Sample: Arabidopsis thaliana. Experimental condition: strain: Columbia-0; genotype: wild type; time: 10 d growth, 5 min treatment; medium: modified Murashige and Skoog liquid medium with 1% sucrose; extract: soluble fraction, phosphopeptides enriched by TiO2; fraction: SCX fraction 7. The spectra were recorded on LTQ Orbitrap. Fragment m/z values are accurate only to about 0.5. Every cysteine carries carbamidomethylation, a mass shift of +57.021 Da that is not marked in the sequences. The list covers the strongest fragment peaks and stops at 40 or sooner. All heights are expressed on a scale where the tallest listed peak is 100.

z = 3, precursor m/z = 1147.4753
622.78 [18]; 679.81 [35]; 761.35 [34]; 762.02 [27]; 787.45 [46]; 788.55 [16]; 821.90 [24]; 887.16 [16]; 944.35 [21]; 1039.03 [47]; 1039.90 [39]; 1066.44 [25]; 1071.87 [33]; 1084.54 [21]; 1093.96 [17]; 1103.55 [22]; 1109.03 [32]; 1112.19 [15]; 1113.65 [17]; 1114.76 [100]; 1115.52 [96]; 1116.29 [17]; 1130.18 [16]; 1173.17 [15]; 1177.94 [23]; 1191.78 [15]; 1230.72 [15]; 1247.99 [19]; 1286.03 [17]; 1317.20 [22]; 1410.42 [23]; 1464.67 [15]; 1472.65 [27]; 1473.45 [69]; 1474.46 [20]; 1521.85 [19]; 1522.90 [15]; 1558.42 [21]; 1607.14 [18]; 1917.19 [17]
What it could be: not identified
Neutral mass: 3439.404 Da